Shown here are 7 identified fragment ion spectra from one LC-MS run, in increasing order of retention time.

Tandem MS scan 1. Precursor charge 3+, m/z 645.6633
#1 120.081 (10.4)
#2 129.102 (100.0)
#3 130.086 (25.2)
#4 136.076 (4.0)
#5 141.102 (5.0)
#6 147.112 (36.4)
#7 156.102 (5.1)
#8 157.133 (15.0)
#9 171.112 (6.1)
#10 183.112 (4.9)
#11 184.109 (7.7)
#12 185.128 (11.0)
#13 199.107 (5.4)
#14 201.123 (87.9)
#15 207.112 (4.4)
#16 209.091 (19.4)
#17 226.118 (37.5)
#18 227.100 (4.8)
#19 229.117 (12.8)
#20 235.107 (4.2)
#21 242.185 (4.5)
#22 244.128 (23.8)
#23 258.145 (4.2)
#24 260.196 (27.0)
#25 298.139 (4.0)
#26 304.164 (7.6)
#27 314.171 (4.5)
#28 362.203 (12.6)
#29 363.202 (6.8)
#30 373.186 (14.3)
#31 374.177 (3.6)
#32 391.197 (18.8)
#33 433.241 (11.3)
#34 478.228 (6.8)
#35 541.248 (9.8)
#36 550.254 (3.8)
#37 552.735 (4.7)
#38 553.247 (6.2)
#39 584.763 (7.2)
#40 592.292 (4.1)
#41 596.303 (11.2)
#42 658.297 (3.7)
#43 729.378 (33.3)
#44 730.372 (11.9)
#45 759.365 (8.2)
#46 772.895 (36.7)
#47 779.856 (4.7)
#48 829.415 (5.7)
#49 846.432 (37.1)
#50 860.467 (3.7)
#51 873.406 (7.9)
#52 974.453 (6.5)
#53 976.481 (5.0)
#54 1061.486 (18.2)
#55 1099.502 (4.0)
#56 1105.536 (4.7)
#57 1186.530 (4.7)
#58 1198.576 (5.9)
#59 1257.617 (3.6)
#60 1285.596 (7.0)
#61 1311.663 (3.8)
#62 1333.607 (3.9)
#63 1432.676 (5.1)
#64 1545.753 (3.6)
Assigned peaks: y1 (147.112) | y2 (260.196) | y8 (860.467) | y13++ (729.378) | y14++ (772.895) | y15++ (846.432) | b2 (244.128) | b3 (391.197) | b4 (478.228) | y1-H2O (129.102) | y1-NH3 (130.086) | y2-H2O (242.185) | b2-H2O (226.118) | b2-NH3 (227.100) | b3-H2O (373.186) | b14-H2O++ (779.856) | a3 (363.202) | immonium F (120.081)
Sequence: DKFSPTQDRPESSTVLK, highly likely
Another precursor seems to contribute: DISTNYYASQK (2+), giving b2 (229.117) | y3 (362.203) | y4 (433.241) | y5 (596.303) | y6 (759.365) | y7 (873.406) | y8 (974.453) | y9 (1061.486)

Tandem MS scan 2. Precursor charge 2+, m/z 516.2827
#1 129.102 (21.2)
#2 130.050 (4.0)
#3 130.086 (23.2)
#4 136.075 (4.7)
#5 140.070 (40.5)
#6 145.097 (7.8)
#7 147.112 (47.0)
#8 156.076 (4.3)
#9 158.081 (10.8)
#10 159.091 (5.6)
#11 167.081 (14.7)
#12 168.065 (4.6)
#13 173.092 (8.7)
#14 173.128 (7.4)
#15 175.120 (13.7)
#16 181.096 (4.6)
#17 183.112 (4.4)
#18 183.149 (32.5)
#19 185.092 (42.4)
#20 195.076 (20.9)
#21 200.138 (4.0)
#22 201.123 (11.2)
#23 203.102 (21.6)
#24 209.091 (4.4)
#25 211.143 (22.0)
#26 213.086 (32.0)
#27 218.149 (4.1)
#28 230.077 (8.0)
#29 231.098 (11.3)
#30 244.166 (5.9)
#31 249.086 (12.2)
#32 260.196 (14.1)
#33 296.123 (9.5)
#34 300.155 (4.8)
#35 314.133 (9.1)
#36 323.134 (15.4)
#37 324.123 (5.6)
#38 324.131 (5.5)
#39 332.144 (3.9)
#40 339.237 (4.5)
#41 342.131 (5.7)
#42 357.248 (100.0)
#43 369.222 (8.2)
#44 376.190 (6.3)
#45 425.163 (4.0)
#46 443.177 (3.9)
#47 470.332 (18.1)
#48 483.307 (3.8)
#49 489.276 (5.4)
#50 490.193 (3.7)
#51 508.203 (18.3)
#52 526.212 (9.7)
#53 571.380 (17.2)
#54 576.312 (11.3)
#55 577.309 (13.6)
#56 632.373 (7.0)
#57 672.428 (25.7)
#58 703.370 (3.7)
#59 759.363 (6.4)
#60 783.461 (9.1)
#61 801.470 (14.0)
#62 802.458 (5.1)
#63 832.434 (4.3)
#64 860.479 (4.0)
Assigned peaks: y1 (147.112) | y2 (260.196) | y3 (357.248) | y4 (470.332) | y5 (571.380) | y6 (672.428) | y7 (801.470) | b2 (231.098) | y1-H2O (129.102) | y1-NH3 (130.086) | y3-H2O (339.237) | y7-H2O (783.461) | b2-H2O (213.086) | b3-H2O (342.131) | b4-H2O (443.177) | a2 (203.102) | a3 (332.144) | internal LP-CO (183.149) | internal LP (211.143)
Sequence: ETETTLPIK, almost certain

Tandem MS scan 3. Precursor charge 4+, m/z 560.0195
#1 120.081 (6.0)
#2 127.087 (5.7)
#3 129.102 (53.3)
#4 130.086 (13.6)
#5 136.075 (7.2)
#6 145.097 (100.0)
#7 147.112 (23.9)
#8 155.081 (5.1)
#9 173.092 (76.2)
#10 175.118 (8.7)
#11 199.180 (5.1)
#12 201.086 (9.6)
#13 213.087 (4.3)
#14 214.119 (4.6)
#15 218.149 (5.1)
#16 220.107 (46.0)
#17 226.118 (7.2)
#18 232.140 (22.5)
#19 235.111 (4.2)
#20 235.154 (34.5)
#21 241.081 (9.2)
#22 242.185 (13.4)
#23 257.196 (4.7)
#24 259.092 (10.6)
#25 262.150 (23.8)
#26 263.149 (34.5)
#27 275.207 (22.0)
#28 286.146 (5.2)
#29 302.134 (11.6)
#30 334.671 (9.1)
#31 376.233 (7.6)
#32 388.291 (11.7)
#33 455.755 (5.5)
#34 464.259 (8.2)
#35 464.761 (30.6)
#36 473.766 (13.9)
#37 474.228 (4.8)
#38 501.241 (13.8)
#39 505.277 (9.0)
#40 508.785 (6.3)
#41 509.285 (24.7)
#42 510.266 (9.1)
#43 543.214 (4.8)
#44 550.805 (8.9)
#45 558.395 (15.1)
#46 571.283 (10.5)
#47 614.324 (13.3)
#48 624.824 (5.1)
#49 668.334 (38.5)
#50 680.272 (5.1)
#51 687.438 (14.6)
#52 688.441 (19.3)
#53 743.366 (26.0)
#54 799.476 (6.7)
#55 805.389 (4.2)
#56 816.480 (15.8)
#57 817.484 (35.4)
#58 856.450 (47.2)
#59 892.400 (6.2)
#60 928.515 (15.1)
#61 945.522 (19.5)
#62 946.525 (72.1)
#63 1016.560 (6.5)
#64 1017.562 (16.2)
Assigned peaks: y1 (175.118) | y2 (262.150) | y4 (474.228) | y5 (571.283) | y5++ (286.146) | y6 (668.334) | y6++ (334.671) | b2 (242.185) | immonium F (120.081)
Sequence: LKDFGSEPQMADHLPPPDSR, highly likely

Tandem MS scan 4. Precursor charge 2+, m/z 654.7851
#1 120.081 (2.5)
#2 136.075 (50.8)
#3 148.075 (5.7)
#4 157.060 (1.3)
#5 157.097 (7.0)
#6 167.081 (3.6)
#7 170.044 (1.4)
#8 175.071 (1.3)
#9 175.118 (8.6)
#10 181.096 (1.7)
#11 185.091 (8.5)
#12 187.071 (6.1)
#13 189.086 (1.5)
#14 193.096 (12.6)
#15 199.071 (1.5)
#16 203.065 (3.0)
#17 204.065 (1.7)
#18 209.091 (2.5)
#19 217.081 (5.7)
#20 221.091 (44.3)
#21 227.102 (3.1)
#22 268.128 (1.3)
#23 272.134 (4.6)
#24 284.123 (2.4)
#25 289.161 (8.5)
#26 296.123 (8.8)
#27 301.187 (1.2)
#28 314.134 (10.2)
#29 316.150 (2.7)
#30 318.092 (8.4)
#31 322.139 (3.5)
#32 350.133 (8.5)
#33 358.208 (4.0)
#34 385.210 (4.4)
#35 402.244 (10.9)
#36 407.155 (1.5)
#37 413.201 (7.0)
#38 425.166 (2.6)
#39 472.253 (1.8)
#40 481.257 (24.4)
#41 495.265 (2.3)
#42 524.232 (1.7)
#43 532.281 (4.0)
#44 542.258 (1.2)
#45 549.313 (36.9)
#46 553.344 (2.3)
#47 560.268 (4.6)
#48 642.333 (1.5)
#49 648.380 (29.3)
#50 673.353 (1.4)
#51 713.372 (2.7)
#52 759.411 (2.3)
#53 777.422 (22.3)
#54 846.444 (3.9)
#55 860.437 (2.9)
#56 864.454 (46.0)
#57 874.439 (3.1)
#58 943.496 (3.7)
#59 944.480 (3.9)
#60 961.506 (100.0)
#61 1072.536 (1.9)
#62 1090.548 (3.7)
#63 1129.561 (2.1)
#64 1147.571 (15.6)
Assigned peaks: y3 (301.187) | y4 (358.208) | y5 (495.265) | y6 (642.333) | y7 (713.372) | y8 (860.437) | b2 (203.065) | b3 (318.092) | a2 (175.071) | immonium F (120.081)
Sequence: SDDMFAFHGPGK, highly likely

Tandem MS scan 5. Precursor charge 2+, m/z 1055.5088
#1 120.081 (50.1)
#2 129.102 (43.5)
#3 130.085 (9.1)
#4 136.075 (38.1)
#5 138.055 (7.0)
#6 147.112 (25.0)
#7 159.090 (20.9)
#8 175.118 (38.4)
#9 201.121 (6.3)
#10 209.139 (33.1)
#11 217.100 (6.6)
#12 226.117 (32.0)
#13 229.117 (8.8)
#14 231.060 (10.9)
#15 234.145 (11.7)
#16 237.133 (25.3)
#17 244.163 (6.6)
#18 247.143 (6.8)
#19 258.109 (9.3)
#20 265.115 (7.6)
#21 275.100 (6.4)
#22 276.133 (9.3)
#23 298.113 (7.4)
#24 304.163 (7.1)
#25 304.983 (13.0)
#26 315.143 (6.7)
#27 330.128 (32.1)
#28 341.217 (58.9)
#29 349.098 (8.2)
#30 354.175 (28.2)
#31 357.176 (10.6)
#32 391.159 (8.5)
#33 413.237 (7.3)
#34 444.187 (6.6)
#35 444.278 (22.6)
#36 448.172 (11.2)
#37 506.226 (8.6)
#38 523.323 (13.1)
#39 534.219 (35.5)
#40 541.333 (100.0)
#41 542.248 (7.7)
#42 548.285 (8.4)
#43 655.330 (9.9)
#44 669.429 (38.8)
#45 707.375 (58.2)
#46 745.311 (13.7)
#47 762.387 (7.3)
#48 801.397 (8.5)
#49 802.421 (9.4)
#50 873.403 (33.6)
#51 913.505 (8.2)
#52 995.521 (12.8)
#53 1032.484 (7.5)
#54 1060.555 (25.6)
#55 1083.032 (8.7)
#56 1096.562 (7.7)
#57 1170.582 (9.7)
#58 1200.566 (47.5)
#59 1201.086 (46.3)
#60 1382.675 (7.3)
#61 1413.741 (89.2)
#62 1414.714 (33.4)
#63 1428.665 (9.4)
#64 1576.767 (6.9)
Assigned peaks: y1 (147.112) | y2 (234.145) | y4 (444.278) | y5 (541.333) | y6 (669.429) | y8 (913.505) | y9 (1060.555) | y12 (1413.741) | y12++ (707.375) | b2 (231.060) | b3 (330.128) | b5 (534.219) | y1-H2O (129.102) | y1-NH3 (130.085) | y5-H2O (523.323) | b15-H2O++ (873.403) | a5 (506.226) | internal LS (201.121) | internal PQ (226.117) | internal VF (247.143) | internal QF (276.133) | internal VFG (304.163) | internal PQQ (354.175) | internal PQQFED (745.311) | immonium F (120.081) | immonium Y (136.075)
Sequence: DDVFGYPQQFEDKPPLSK, almost certain

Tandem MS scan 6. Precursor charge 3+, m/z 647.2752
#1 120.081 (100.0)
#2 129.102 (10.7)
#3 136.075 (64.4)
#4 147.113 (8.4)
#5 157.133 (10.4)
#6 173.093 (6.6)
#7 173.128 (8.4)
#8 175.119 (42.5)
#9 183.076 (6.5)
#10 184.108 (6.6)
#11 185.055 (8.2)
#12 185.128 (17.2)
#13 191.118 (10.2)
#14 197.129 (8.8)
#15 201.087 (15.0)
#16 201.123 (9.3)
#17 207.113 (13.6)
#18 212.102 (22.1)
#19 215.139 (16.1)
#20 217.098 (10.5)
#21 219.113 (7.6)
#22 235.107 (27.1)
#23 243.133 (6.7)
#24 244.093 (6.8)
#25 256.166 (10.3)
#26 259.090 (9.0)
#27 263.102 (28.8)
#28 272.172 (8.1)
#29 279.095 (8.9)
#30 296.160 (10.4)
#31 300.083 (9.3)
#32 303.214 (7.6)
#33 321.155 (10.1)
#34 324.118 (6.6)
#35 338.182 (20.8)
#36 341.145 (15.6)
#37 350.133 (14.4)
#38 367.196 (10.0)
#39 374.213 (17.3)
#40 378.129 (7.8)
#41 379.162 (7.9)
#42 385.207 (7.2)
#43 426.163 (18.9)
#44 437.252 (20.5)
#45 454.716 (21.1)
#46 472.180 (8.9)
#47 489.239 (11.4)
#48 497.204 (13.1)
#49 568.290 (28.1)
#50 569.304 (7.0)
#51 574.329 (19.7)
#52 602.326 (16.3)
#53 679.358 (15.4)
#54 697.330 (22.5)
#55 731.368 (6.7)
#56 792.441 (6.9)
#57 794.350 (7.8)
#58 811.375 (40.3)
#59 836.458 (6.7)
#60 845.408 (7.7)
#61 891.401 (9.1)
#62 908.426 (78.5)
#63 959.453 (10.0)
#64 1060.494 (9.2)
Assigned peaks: y1 (175.119) | y2 (338.182) | y3 (437.252) | y4 (568.290) | y5 (697.330) | y6 (811.375) | y7 (908.426) | y7++ (454.716) | b2 (263.102) | b3 (426.163) | b4 (497.204) | y2-NH3 (321.155) | y6-NH3 (794.350) | y7-NH3 (891.401) | a2 (235.107) | internal PN-CO (184.108) | internal AF-CO (191.118) | internal PN (212.102) | internal AF (219.113) | internal NE (244.093) | internal DY (279.095) | internal PNE (341.145) | internal DYA (350.133) | internal FDD (378.129) | immonium F (120.081) | immonium Y (136.075)
Sequence: FDYAFDDSAPNEMVYR, almost certain
Another precursor seems to contribute: EAIALAIAQTNNELDAQR (3+), giving b2 (201.087) | y3 (374.213) | b4 (385.207) | y4 (489.239) | y5 (602.326) | y6 (731.368) | y7 (845.408) | y8 (959.453) | y9 (1060.494)

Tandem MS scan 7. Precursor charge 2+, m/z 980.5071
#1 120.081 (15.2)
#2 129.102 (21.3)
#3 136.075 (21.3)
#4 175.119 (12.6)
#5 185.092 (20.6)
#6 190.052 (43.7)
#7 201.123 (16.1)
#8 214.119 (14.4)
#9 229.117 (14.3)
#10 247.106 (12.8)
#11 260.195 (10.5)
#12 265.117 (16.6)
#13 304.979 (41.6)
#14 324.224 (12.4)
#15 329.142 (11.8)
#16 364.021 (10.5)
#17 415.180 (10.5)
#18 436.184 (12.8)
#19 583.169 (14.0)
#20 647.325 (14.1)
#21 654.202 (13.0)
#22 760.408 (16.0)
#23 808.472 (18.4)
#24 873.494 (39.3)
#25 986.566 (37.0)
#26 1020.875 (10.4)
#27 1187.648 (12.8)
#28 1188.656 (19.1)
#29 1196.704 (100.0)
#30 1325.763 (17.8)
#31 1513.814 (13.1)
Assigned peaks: y5 (647.325) | y6 (760.408) | y7 (873.494) | y8 (986.566) | y10 (1196.704) | y11 (1325.763) | y13 (1513.814) | y1-H2O (129.102) | a2 (265.117) | internal PS (185.092) | internal PSTE (415.180) | immonium Y (136.075)
Sequence: EYGPSTEPLLLLEEIEK, highly likely

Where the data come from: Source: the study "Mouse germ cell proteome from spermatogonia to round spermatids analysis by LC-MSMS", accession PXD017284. Source species: Mus musculus. The protease used was trypsin. The peptide ions were fragmented by HCD; the mass spectrometer was Q Exactive HF.